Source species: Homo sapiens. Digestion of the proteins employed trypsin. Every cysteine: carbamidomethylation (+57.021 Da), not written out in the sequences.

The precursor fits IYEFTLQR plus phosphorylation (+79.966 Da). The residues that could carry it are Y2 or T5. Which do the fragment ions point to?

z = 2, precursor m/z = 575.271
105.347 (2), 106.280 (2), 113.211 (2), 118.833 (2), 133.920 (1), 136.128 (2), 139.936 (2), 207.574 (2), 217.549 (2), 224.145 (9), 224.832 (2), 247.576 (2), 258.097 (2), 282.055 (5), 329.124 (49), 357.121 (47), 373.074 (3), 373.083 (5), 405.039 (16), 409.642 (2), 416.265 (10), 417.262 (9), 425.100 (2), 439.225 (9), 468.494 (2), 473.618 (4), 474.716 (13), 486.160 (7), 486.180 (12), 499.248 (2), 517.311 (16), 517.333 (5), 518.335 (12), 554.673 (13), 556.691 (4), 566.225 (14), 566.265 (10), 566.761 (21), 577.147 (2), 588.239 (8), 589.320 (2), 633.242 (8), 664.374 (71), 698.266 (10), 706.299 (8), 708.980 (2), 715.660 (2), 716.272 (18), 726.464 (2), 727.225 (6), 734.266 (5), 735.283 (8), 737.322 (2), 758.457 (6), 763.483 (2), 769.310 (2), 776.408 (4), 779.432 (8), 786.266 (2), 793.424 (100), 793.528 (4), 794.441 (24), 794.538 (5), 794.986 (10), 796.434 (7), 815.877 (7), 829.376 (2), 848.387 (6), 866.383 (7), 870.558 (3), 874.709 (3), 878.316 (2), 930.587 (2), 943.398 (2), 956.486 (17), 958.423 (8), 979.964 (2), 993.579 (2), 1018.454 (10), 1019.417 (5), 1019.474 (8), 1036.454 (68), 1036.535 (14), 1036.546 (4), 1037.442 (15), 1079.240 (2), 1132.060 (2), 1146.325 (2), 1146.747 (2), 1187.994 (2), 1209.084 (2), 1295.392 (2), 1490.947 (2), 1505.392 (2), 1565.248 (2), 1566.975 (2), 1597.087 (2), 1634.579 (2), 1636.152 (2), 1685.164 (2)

What is seen for b2+ at 357.121, y5+ at 664.374 and y6+ at 793.424 fits Y2 and does not fit T5. Result: site Y2, IY[+79.9663]EFTLQR.

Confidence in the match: 99%
Assigned peaks: 416.265 = y3+, 517.311 = y4+, 664.374 = y5+, 793.424 = y6+, 1036.454 = y7+, 357.121 = b2+, 486.160 = b3+, 633.242 = b4+, 734.266 = b5+, 776.408 = y6-NH3+, 1018.454 = y7-H2O+, 1019.417 = y7-NH3+, 716.272 = b5-H2O+, 329.124 = a2+, 566.265 = p-H2O++, 566.761 = p-NH3++, 373.083 = int Y[+79.9663]E